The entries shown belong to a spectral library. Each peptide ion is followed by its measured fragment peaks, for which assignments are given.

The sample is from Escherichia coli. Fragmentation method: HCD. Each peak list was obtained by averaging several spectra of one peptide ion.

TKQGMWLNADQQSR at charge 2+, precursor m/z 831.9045
'129.10','94'
'159.09','12' = imm W
'175.12','25' = y1
'212.14','20' = b2-18
'230.15','59' = b2
'314.17','13'
'317.13','18' = int QGM
'340.20','14' = b3-18
'358.21','40' = b3
'372.14','10'
'486.18','14'
'518.27','52' = y4
'546.27','17' = b5
'633.30','22' = y5
'685.73','22'
'686.06','28'
'686.40','15'
'704.34','29' = y6
'708.33','23' = y12-18^2+
'781.38','19' = y13^2+
'795.95','14'
'799.89','18'
'804.41','12'
'818.38','82' = y7
'822.91','17' = prec-18^2+
'823.40','33' = prec-17^2+
'845.43','14' = b7
'931.46','71' = y8
'1117.54','96' = y9
'1145.55','13' = b10
'1248.59','28' = y10
'1305.61','100' = y11
'1416.64','26' = y12-17
'1433.67','59' = y12
Estimated confidence: 0.99

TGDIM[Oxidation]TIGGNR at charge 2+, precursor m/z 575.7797
'84.04','17'
'84.08','47'
'86.10','50' = imm L/I
'87.06','8' = imm N
'88.04','6' = imm D
'96.39','9'
'101.07','18'
'102.05','6'
'104.05','40' = imm M
'110.07','11'
'112.09','7' = imm R-17
'115.09','5'
'116.07','8'
'120.08','7'
'129.10','100'
'130.09','21'
'131.08','6' = a2
'136.08','23'
'141.06','6' = b2-18
'147.11','39'
'157.13','6'
'158.09','25' = y1-17
'159.08','16' = b2
'169.13','19'
'170.09','6'
'173.13','22'
'175.12','44' = y1
'178.05','5'
'180.10','5'
'181.06','15'
'186.09','25'
'200.14','6'
'201.12','22'
'215.14','8'
'217.14','16'
'229.12','6'
'232.14','20'
'240.13','6'
'246.12','9'
'256.09','7' = b3-18
'258.14','10'
'260.20','24'
'262.08','5'
'268.14','6'
'269.12','8'
'274.10','42' = b3
'274.18','8'
'276.15','5'
'286.15','16'
'289.13','5'
'300.10','6'
'310.18','12'
'317.13','39'
'359.19','6'
'391.24','11'
'403.20','29' = y4
'419.80','8'
'516.29','12' = y5
'559.27','7'
'602.29','12'
'617.34','23' = y6
'618.33','5' = y6 iso1
'700.37','22' = y7-64
'764.37','10' = y7
Estimated confidence: 0.99

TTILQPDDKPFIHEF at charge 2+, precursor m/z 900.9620
'120.08','7' = imm F
'129.10','21'
'130.09','6'
'131.07','8'
'131.12','4'
'136.08','5'
'147.10','31'
'149.08','6'
'157.10','15'
'175.11','5' = a2
'185.09','23' = b2-18
'185.16','5'
'199.18','12' = int IL-28
'203.10','28' = b2
'215.14','7' = int TI
'226.12','5' = int QP
'227.18','13' = int IL
'242.15','14' = int LQ
'244.17','15'
'246.16','20'
'267.11','15' = int HE
'277.12','7' = y2-18
'286.14','6'
'298.18','100' = b3-18
'316.19','51' = b3
'328.11','5' = int PDD
'355.23','6' = int ILQ
'401.28','8' = a4
'411.26','7' = b4-18
'426.23','6'
'429.27','23' = b4
'432.18','22'
'495.27','7' = int PFIH
'521.31','4'
'531.25','5'
'539.32','5' = b5-18
'545.27','5' = y4
'622.80','9' = y10^2+
'623.30','9' = y10^2+ iso1
'624.31','11' = int PFIHE
'677.83','6' = y11-18^2+
'678.32','10' = y11-17^2+
'700.33','6' = int PDDKPF
'789.39','31' = y6
'813.41','30'
'879.41','4'
'898.44','7'
'917.49','17' = y7
'922.48','4'
'950.47','17'
'988.45','7'
'998.47','4'
'1032.52','10' = y8
'1061.51','5'
'1079.52','18'
'1087.50','5'
'1188.57','5'
'1189.55','6'
'1226.59','5' = y10-18
'1244.60','75' = y10
'1325.62','6'
'1354.65','5' = y11-18
'1355.63','17' = y11-17
'1486.73','4'
Estimated confidence: 0.99

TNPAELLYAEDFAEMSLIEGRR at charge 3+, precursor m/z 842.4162
'175.12','16' = y1
'183.15','19'
'186.12','12'
'197.13','10'
'199.07','7' = b2-17
'199.11','8'
'201.12','6' = int SL
'211.14','18'
'212.10','9' = int NP
'213.09','6'
'213.12','13'
'213.16','17'
'215.14','18'
'216.10','30' = b2
'217.13','12'
'226.12','8'
'227.10','24'
'229.16','48'
'230.11','12'
'244.13','28'
'263.14','17'
'284.12','13'
'298.14','50' = int PAE
'326.17','9'
'326.21','19'
'337.22','16'
'341.18','14'
'344.18','38'
'360.19','30'
'365.22','8'
'367.16','8' = b4-17
'388.24','9' = y3
'397.21','10'
'411.23','30' = int PAEL
'428.21','9'
'496.21','7' = b5-17
'524.31','9' = int PAELL
'613.35','8' = y5-17
'654.84','33' = y11^2+
'712.36','13' = y12^2+
'727.45','22'
'776.88','14' = y13^2+
'812.39','41' = y14^2+
'893.93','100' = y15^2+
'950.47','72' = y16^2+
'1007.01','51' = y17^2+
'1062.53','10' = y18-18^2+
'1071.53','44' = y18^2+
'1107.06','24' = y19^2+
'1155.59','67' = y20^2+
'1308.68','9' = y11
Estimated confidence: 0.99